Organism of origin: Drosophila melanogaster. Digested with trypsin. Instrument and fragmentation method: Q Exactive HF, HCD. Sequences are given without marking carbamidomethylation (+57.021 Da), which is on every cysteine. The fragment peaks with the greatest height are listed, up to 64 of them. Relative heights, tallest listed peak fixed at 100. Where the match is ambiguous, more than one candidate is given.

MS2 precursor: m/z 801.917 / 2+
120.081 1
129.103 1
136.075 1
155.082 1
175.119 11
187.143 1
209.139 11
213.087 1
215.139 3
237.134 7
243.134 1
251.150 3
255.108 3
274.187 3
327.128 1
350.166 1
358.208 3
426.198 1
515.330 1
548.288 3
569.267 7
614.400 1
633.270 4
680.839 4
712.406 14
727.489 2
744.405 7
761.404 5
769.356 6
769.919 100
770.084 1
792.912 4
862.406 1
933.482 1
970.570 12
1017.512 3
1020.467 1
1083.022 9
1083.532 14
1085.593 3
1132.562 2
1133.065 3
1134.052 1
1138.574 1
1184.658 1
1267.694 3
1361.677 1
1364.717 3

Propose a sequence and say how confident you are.
DRM[+15.9949]VDNEIVNILR
How sure: 0.99

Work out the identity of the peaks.
y1 = 175.119 | y4 = 515.330 | y5 = 614.400 | y6 = 727.489 | y8 = 970.570 | y9 = 1085.593 | y10 = 1184.658 | y12++ = 744.405 | b5 = 633.270 | y11-CH4SO = 1267.694 | y12-CH4SO++ = 712.406 | b2-NH3 = 255.108 | b5-CH4SO = 569.267 | b12-CH4SO = 1364.717 | p-CH4SO++ = 769.919 | p-H2O++ = 792.912

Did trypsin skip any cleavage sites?
Yes: after R2 (1 in all).

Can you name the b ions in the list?
b5.

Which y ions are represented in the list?
y1, y4, y5, y6, y8, y9, y10 and y12.

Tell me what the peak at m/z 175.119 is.
The peak at m/z 175.119 is y1: the last residue (R), charge 1+.